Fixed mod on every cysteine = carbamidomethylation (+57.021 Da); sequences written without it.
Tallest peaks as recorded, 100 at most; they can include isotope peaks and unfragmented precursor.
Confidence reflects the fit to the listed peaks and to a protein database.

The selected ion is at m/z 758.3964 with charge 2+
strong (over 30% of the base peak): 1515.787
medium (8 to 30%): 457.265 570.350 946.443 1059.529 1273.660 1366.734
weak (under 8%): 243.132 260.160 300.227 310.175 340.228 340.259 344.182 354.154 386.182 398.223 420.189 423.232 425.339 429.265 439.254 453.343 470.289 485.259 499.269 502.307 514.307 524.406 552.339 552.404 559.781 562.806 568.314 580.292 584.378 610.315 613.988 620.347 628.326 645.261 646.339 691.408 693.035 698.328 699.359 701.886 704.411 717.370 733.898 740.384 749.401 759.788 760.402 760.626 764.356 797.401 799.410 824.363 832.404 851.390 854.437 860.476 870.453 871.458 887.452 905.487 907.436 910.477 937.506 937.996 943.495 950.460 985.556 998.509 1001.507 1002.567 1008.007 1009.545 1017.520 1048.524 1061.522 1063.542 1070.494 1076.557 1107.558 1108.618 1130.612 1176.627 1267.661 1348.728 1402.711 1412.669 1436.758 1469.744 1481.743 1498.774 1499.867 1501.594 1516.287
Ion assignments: y3+ +HVM 386.18; y4+ +L 499.27; y5+ +F 646.34; y6+ +A 717.37; y7+ +D 832.40; y8+ +N 946.44; y9+ +I 1059.53; y10+ +K(+86.04) 1273.66; y11+ +E 1402.71; b2+ +LE 243.13; b3+ +K(+86.04) 457.27; b4+ +I 570.35; b6+ +ND 799.41; b7+ +A 870.45; b8+ +F 1017.52; b9+ +L 1130.61; b10+ +H 1267.66; b11+ +V 1366.73; y10-H2O++ 628.33; b3-H2O+ 439.25; b4-H2O+ 552.34; b11-H2O+ 1348.73; a3+ 429.27; p-H2O++ 749.40; p+ 1515.79; int. EK(+86.04) 344.18
What it could be:
1. LEK(+86.04)INDAFLHVM, probability 90%
Chemical formula: C69H110N16O20S | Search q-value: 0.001 | Organism: Mus musculus

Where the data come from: Sampled organism(s): Mus musculus. Experimental condition: material: kidney. Protein cleavage by trypsin. Spectrometer: timsTOF Pro. Fragment m/z values are singly charged equivalents where a charge could be assigned, and as recorded otherwise.